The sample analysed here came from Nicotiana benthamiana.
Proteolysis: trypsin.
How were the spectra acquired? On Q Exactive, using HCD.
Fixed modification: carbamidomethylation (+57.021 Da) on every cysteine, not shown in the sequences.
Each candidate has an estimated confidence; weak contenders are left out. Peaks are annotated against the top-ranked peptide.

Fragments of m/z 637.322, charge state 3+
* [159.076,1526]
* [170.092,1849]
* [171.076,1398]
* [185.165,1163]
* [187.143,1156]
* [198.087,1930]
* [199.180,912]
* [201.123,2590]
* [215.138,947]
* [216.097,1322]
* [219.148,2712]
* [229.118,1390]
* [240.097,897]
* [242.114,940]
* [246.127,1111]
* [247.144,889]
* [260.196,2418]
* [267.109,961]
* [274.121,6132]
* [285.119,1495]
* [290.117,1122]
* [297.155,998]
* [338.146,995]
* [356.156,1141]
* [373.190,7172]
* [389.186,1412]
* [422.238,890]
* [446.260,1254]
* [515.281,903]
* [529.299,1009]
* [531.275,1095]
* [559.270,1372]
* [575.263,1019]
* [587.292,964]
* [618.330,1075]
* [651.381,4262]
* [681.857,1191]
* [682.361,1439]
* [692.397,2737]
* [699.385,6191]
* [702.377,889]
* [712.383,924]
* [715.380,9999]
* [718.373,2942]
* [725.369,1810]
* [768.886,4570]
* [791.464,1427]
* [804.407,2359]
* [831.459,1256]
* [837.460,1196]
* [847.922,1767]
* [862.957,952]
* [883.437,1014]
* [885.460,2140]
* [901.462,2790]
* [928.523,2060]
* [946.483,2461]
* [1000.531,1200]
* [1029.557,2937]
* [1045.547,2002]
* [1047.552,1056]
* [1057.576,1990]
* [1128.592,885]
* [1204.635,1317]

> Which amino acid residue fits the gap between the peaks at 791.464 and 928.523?
The distance between the peaks is 137.059, which fits the residue mass of histidine (H), 137.059.

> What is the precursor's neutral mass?
1908.944 Da [(m/z − 1.00728) × 3].

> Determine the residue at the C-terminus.
Lysine (K).

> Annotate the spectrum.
{"260.196": "y2 +IK", "446.260": "y4 +GE", "692.397": "y6 +FV", "791.464": "y7 +V", "928.523": "y8 +H", "1204.635": "y10 +FE", "681.857": "y12²⁺ +SA", "725.369": "y13²⁺ +S", "768.886": "y14²⁺ +S", "804.407": "y15²⁺ +A", "847.922": "y16²⁺ +S", "216.097": "b3 +GGT", "198.087": "b3-H2O", "285.119": "b4-H2O", "356.156": "b5-H2O", "682.361": "y12²⁺ isotope"}

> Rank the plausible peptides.
GGTSASSSAFEHVFVGEIK
Probability: 0.90